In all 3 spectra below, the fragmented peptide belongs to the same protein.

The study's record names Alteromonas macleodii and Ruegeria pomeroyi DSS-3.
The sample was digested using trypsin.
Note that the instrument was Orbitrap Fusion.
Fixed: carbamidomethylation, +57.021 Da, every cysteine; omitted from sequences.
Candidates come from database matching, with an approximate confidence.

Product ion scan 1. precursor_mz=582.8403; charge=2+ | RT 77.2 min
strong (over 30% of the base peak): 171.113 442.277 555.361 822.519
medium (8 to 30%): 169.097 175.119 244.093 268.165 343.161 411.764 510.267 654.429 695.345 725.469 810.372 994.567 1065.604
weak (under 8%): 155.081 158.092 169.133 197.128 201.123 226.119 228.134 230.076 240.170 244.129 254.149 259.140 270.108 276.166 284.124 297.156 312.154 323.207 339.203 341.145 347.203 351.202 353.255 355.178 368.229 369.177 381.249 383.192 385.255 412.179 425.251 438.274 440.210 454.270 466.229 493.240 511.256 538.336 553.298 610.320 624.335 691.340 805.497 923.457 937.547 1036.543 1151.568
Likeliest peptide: VAGDPAVLGPLR (confidence 0.99)
Ions assigned: {"y1 +R": 175.12, "y3 +PL": 385.26, "y4 +G": 442.28, "y5 +L": 555.36, "y6 +V": 654.43, "y7 +A": 725.47, "y8 +P": 822.52, "y8(2+)": 411.76, "y9 +D": 937.55, "y10 +G": 994.57, "y11 +A": 1065.60, "b2 +VA": 171.11, "b3 +G": 228.13, "b4 +D": 343.16, "b5 +P": 440.21, "b6 +A": 511.26, "b7 +V": 610.32, "y1-NH3": 158.09, "y3-NH3": 368.23, "y4-NH3": 425.25, "y5-NH3": 538.34, "y8-NH3": 805.50, "b6-H2O": 493.24, "internal-GP": 155.08, "internal-PA": 169.10, "internal-AGD": 244.09, "internal-PAV": 268.17, "internal-GDP": 270.11, "internal-DPA": 284.12, "internal-AGDP": 341.15, "internal-PAVL": 381.25, "internal-DPAV": 383.19, "internal-PAVLG": 438.27}

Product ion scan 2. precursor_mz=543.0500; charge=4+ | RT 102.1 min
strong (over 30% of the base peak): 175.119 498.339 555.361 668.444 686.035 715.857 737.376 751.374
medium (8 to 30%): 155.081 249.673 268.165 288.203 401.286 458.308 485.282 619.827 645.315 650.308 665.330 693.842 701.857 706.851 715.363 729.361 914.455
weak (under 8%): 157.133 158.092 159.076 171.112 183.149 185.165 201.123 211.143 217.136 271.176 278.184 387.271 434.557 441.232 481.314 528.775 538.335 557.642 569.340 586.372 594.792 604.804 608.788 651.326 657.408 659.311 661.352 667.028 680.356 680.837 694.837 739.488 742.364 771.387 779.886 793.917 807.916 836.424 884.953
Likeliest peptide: IGLTDRDREICTAIGPLLR (confidence 0.99)
Ions assigned: {"y1 +R": 175.12, "y2 +L": 288.20, "y3 +L": 401.29, "y4 +P": 498.34, "y4(2+)": 249.67, "y5 +G": 555.36, "y5(2+)": 278.18, "y6 +I": 668.44, "y7 +A": 739.49, "y17(3+)": 667.03, "y18(3+) +G": 686.04, "b2 +IG": 171.11, "b9(2+)": 528.78, "b11(2+) +IC": 665.33, "b12(2+) +T": 715.86, "b13(2+) +A": 751.37, "b14(2+) +I": 807.92, "b15(2+) +G": 836.42, "b16(2+) +P": 884.95, "y1-NH3": 158.09, "y2-NH3": 271.18, "y4-NH3": 481.31, "y5-NH3": 538.34, "b12-H2O(2+)": 706.85, "b13-H2O(2+)": 742.36, "internal-GP": 155.08, "internal-PL-CO": 183.15, "internal-PL": 211.14, "internal-IGP": 268.17}

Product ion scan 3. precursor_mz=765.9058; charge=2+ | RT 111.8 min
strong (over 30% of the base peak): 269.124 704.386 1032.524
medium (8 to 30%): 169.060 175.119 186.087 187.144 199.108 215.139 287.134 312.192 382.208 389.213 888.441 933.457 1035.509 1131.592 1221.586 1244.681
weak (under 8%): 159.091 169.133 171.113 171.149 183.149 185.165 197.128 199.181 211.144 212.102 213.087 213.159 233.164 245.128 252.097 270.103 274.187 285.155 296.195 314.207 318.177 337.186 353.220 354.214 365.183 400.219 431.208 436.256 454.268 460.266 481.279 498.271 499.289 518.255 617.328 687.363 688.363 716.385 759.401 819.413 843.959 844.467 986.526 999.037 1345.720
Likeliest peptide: GQTLVVNDPFWVR (confidence 0.99)
Ions assigned: {"y1 +R": 175.12, "y2 +V": 274.19, "y3 +W": 460.27, "y5 +PF": 704.39, "y6 +D": 819.41, "y7 +N": 933.46, "y8 +V": 1032.52, "y9 +V": 1131.59, "y10 +L": 1244.68, "y11 +T": 1345.72, "b2 +GQ": 186.09, "b3 +T": 287.13, "b4 +L": 400.22, "b5 +V": 499.29, "y5-NH3": 687.36, "b2-NH3": 169.06, "b3-H2O": 269.12, "b4-H2O": 382.21, "b5-H2O": 481.28, "internal-LV-CO": 185.17, "internal-TL-CO": 187.14, "internal-TL-H2O": 197.13, "internal-DP": 213.09, "internal-LV": 213.16, "internal-TL": 215.14, "internal-PF": 245.13, "internal-TLV-H2O": 296.20, "internal-TLV": 314.21, "internal-PFW": 431.21, "imm. W": 159.09}
Likely interfering peptide: TPLWFGDVVEAGGGK/2 at m/z 766.89, with b2 199.11, b3 312.19, y4 318.18, y5 389.21, b4 498.27, y6 518.26, y7 617.33, y10 888.44, y11 1035.51, y12 1221.59

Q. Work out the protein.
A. Glutathione synthetase (gshB, Q5LWE1, Ruegeria pomeroyi).

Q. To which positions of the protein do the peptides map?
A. VAGDPAVLGPLR (61-72), GQTLVVNDPFWVR (106-118), IGLTDRDREICTAIGPLLR (242-260).

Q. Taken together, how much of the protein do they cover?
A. The sequence coverage is 44 of 310 residues, equal to 14%.